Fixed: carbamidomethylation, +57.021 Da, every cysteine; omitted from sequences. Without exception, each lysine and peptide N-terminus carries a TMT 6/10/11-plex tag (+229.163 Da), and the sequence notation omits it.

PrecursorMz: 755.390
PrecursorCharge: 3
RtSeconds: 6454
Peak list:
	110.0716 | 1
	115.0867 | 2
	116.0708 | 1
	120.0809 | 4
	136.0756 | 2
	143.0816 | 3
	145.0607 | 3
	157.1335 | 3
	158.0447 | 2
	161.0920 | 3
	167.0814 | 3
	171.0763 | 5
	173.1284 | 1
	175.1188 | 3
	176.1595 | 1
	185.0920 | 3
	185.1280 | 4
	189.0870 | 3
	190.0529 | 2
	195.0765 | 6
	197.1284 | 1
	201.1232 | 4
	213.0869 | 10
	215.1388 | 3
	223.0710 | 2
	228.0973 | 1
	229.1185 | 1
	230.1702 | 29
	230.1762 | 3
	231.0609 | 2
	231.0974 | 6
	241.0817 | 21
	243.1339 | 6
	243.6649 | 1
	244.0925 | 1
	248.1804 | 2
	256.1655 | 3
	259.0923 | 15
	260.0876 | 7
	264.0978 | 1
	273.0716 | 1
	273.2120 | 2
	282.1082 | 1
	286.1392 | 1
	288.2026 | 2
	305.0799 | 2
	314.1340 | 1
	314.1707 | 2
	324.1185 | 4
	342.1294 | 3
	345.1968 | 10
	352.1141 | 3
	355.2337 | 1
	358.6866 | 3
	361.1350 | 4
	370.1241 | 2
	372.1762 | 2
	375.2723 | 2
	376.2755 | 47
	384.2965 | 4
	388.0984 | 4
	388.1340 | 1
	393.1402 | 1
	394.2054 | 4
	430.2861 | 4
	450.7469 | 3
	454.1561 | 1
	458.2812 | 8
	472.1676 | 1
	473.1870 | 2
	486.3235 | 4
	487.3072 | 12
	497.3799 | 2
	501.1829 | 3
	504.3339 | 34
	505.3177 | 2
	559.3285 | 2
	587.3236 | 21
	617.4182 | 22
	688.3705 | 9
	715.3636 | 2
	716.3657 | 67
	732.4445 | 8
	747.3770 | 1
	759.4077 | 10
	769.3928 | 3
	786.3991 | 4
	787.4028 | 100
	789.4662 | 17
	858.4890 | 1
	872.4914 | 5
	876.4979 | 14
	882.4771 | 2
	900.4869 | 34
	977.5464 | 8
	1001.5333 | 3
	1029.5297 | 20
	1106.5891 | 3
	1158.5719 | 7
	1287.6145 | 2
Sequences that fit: {"DIEEAIEEETSGDLQK": "very high, 99%"}
PTMs: only the fixed ones
Molecular formula: C90[13C]8H160N20[15N]2O38
Backbone bonds with an ion: 15 of 15
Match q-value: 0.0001
Protein: Annexin A13 (ANXA13, P27216)
Organism: Homo sapiens
Measured neutral mass: 2263.148 Da
Residues whose order the peaks leave open: none
Assignments:
376.2755: y1
504.3339: y2
617.4182: y3
732.4445: y4
789.4662: y5
876.4979: y6
977.5464: y7
1106.5891: y8
345.1968: b1
458.2812: b2
587.3236: b3
716.3657: b4
787.4028: b5
900.4869: b6
1029.5297: b7
1158.5719: b8
1287.6145: b9
486.3235: y2-H2O
487.3072: y2-NH3
858.4890: y6-H2O
769.3928: b5-H2O
882.4771: b6-H2O
430.2861: a2
559.3285: a3
688.3705: a4
759.4077: a5
872.4914: a6
1001.5333: a7
145.0607: int. SG
157.1335: int. AI-CO
161.0920: int. TS-CO
171.0763: int. TS-H2O
185.1280: int. AI
189.0870: int. TS
201.1232: int. DL-CO
213.0869: int. ET-H2O
215.1388: int. IE-CO
229.1185: int. DL
231.0974: int. ET
241.0817: int. EE-H2O
243.1339: int. IE
259.0923: int. EE
260.0876: int. SGD
286.1392: int. GDL
314.1707: int. EAI
361.1350: int. TSGD
370.1241: int. EEE-H2O
372.1762: int. IEE
388.1340: int. EEE
230.1702: cleaved tag

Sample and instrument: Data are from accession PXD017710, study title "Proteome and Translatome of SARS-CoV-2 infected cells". The sample analysed here came from Homo sapiens. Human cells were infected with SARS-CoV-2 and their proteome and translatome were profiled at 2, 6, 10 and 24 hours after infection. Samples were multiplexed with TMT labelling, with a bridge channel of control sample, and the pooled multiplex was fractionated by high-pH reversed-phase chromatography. Sample details: run type: fraction series; material: cells; fraction: 1. Digestion protease: trypsin. Mass spectrometer: Q Exactive HF. Fragmentation method: HCD.